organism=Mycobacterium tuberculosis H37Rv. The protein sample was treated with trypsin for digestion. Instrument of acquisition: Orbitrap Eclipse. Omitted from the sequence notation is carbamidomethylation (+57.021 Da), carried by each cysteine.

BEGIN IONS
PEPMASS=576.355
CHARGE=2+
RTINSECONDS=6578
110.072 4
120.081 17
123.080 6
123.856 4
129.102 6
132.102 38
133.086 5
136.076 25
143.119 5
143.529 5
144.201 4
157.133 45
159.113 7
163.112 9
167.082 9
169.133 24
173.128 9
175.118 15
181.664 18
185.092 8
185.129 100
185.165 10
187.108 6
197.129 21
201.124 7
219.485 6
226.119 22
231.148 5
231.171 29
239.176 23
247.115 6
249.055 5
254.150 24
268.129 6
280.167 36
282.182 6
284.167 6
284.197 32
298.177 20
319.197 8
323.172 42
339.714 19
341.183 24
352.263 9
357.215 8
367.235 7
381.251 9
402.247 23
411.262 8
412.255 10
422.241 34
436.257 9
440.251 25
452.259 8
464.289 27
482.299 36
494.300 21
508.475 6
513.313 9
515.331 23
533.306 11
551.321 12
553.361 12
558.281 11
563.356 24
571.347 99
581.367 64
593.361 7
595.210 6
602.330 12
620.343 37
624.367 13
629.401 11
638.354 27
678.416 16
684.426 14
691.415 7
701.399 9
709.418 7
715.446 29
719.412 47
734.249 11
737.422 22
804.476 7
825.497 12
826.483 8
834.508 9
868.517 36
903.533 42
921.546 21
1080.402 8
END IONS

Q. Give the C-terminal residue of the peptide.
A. Leucine or isoleucine, written L/I.

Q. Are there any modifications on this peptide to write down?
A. Nope.

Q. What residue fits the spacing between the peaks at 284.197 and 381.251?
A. Spacing 97.054 -> proline (P), residue mass 97.053.

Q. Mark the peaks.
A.
ion	m/z
y1+	132.102
a2+	157.133
b2+	185.129
y2+	231.171
internal PVG	254.150
internal PSL-H2O	280.167
b3+	284.197
internal PSL	298.177
internal PVGS	341.183
y4-H2O+	357.215
internal LPVG	367.235
b4+	381.251
internal PVGSV	440.251
internal PSLPV	494.300
internal PSLPVG	551.321
b6-H2O+	563.356
y6+	571.347
b6+	581.367
b7+	678.416
y7+	684.426
b9+	834.508
y9+	868.517
b10-H2O+	903.533
b10+	921.546

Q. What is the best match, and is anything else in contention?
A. LAVPSLPVGSVL [confident]

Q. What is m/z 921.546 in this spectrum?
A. At m/z 921.546: b10+, corresponding to the first 10 residues (LAVPSLPVGS), charge 1+.

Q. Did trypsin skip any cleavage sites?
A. No, none.

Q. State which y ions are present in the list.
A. y1, y2, y6, y7 and y9.